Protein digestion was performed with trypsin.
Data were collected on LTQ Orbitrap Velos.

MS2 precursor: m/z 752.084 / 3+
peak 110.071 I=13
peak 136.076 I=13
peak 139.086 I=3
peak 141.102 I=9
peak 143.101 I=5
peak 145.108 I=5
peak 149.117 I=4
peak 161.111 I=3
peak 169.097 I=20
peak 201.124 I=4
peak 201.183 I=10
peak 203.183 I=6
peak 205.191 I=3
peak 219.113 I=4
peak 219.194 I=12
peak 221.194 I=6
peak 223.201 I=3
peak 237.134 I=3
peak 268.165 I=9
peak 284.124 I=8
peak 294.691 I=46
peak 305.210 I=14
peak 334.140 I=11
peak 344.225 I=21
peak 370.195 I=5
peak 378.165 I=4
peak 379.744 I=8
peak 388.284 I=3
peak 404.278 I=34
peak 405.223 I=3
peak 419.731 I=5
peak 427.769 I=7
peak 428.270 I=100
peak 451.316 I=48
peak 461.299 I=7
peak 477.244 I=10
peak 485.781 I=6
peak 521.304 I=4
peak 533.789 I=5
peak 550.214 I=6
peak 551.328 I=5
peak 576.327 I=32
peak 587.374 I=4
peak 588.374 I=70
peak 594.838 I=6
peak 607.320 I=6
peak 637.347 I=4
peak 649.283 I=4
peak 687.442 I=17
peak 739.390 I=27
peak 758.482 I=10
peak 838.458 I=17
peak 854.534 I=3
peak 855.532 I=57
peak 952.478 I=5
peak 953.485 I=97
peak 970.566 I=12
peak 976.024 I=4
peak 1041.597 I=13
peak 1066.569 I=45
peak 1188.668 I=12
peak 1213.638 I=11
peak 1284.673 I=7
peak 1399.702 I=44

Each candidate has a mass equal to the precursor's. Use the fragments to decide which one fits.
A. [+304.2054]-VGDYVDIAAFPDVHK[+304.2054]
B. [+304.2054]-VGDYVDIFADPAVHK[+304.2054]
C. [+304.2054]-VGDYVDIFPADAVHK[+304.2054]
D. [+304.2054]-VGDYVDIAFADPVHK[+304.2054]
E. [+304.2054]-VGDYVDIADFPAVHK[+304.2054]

Best fit: B

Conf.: 99%
Assigned peaks: 428.27 y5^2+; 953.49 b6; 588.37 y2; 855.53 y5; 451.32 y1; 294.69 y2^2+; 1066.57 b7; 1399.70 b10; 404.28 b1; 576.33 b3; 739.39 b4; 344.23 y3^2+; 169.10 internal PA; 687.44 y3; 838.46 b5; 305.21 whole tag; 110.07 H immonium; 1041.60 y7; 136.08 Y immonium; 970.57 y6; 1188.67 y8; 1213.64 b8; 334.14 internal FAD; 758.48 y4; 141.10 internal PA-CO; 268.17 internal PAV; 379.74 y4^2+; 284.12 internal ADP; 461.30 b2; 1284.67 b9; 594.84 y8^2+; 485.78 y6^2+; 378.17 internal DYV; 521.30 y7^2+; 219.11 internal FA; 405.22 internal PAVH; 237.13 internal VH